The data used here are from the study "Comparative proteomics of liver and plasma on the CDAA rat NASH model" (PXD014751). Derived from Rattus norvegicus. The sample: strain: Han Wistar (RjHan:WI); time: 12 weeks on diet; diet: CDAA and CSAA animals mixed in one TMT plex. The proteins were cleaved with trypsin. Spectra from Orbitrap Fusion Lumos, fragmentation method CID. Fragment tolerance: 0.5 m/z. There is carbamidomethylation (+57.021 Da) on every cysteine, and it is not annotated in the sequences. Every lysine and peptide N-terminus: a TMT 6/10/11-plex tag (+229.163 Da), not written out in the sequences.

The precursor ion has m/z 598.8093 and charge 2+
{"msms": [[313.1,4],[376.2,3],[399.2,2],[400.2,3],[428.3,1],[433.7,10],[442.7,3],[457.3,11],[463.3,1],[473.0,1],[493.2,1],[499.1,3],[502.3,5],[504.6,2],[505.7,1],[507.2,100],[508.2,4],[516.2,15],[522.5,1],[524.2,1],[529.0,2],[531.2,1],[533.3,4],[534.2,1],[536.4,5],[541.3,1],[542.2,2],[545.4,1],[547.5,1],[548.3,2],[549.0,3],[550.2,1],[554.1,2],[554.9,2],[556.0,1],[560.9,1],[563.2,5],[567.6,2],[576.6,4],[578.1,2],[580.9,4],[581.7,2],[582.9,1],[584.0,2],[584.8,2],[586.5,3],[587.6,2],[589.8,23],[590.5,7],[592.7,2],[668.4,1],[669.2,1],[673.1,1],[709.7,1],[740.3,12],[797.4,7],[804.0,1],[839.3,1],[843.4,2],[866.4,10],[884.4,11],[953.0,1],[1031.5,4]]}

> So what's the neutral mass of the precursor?
It is 1195.604 Da, since (m/z − 1.00728) × 2 gives that value.

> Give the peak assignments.
y2 +FF 313.1, y3 +S 400.2, y6 +PNE 740.3, b2 +QV 457.3, b5 +PNE 797.4, b6 +S 884.4, b7 +F 1031.5, b3-H2O 536.4, b6-H2O 866.4, p-H2O²⁺ 589.8

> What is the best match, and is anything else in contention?
QVPNESFF - confident

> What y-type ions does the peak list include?
y2, y3 and y6.

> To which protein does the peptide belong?
Nucleosome assembly protein 1-like 4 (Nap1l4, Q5U2Z3), residues 283 to 290.